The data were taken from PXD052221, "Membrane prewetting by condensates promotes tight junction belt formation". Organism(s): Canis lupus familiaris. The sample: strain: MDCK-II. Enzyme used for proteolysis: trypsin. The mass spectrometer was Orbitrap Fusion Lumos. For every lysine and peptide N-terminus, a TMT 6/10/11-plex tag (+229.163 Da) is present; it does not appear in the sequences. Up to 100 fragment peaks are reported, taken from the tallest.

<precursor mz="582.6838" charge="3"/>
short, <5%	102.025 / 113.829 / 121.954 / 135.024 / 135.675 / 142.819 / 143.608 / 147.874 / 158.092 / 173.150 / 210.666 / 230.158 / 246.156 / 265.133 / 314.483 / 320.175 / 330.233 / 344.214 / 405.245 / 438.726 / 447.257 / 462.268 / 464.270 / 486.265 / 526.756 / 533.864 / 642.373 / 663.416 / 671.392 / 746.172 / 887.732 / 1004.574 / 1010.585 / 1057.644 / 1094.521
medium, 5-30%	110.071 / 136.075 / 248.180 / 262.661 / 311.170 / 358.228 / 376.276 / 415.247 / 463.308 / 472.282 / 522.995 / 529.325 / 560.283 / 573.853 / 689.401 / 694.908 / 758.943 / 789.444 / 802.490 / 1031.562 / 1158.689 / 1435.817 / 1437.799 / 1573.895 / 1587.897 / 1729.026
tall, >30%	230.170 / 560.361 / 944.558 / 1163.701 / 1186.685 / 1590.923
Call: QKNDLEPSK, 0.99
Modified residues: only the fixed ones
Theoretical neutral mass: 1745.0292 Da
Mass error: +0.2 ppm
Share of listed intensity explained: 56%
Backbone bonds with an ion: 7 of 8
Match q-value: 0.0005
Source protein: VAMP associated protein A (VAPA, A0A8C0QN06)
Species: Canis lupus
Order taken from the database: N3-D4
Interpreted peaks: 230.170 = intact tag; 330.233 = a1; 358.228 = b1; 376.276 = y1; 463.308 = y2; 464.270 = b4-NH3(2+); 529.325 = b5(2+); 560.361 = y3; 642.373 = b7(2+); 671.392 = y4-H2O; 689.401 = y4; 694.908 = y8(2+); 802.490 = y5; 944.558 = b4; 1031.562 = y7; 1057.644 = b5; 1158.689 = a6; 1186.685 = b6